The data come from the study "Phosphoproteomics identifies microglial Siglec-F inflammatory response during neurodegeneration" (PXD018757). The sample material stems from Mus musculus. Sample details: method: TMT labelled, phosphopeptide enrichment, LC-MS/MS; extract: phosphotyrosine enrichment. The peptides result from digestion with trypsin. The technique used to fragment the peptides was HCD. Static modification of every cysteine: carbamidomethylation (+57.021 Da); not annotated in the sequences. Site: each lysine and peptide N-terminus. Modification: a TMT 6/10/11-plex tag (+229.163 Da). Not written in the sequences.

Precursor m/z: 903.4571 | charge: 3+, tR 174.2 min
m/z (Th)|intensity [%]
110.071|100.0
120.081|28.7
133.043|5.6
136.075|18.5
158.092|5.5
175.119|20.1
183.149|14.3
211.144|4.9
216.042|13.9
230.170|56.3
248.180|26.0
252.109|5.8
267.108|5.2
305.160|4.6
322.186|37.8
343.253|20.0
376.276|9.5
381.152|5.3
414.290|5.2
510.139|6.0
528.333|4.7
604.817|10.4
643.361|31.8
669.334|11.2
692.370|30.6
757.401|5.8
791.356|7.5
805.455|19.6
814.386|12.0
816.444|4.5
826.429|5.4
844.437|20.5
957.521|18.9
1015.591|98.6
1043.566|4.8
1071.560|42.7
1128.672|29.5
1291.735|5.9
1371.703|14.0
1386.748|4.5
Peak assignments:
- y1+ +R, 175.119
- y2+ +F, 322.186
- y6+, 692.370
- y7+ +L, 805.455
- y9+ +PI, 1015.591
- y10+ +L, 1128.672
- y11+ +Y[Phospho], 1371.703
- b1+ +I, 343.253
- b2+ +A, 414.290
- b3+ +N, 528.333
- b4+ +D, 643.361
- b5+ +N, 757.401
- b6+ +S, 844.437
- b7+ +L, 957.521
- b8+ +N, 1071.560
- b9++ +H, 604.817
- b10++ +E, 669.334
- y1-NH3+, 158.092
- y2-NH3+, 305.160
- b6-H2O+, 826.429
- a6+, 816.444
- a8+, 1043.566
- internal LP-CO, 183.149
- internal LP, 211.144
- internal NH, 252.109
- internal HE, 267.108
- internal NHE, 381.152
- internal HEY[Phospho], 510.139
- imm H, 110.071
- imm F, 120.081
- imm Y, 136.075
- imm Y(ph), 216.042
- tag ion, 230.170
Leading candidate: IANDNSLNHEY[Phospho]LPILGLAEFR
Posterior probability: 0.99
Mods: phosphorylation on Y11 | Chemical formula: C116[13C]4H188N30[15N]O38P | Mass error: -2.9 ppm | Intensity explained: 91% | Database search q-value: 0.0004 | Observed mass: 2707.349 Da